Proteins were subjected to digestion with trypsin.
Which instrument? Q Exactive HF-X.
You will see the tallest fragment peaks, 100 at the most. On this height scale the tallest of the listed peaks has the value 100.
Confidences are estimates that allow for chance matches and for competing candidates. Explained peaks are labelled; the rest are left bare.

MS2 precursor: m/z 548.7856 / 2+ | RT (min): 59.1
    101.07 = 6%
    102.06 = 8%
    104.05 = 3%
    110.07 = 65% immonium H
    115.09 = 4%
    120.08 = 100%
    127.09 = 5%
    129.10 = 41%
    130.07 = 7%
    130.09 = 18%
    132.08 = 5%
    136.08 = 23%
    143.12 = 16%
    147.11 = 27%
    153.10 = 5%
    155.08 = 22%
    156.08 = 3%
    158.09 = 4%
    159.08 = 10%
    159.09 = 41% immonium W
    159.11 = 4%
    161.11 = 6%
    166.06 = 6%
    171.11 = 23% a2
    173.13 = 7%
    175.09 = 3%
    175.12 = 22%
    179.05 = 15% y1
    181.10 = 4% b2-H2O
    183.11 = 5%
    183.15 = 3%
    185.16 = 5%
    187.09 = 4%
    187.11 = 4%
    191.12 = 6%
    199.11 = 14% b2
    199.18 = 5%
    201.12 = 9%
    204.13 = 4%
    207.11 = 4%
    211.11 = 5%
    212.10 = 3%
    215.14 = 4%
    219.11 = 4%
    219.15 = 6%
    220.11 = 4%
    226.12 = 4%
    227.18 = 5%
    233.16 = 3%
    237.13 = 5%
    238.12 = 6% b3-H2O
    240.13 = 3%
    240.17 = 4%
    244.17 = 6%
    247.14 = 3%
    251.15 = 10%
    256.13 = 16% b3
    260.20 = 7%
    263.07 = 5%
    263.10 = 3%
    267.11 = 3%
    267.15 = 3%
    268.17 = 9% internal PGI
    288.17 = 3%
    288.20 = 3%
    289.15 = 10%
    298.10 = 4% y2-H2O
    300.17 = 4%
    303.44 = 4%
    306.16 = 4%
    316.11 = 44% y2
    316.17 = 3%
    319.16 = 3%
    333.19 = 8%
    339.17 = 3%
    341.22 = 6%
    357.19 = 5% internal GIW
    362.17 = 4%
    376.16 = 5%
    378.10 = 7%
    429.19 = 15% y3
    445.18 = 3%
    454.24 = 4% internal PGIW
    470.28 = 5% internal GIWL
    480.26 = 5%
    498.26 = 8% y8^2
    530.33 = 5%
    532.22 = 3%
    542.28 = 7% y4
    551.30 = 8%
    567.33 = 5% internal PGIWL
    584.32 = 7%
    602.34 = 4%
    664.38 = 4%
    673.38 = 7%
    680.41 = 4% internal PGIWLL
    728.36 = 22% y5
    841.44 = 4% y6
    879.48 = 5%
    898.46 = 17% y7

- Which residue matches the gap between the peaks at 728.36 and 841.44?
  The gap comes to 113.08. The residue that fits is leucine or isoleucine (L/I), residue mass 113.08.

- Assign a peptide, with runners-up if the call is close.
  TPGIWLLHC[Carbamidomethyl]
Match probability: 0.99
Next best: n/a

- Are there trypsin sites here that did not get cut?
  Missed cleavages: none.

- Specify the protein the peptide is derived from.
  Ceruloplasmin (CP, P00450, Homo sapiens), residues 1032 to 1040.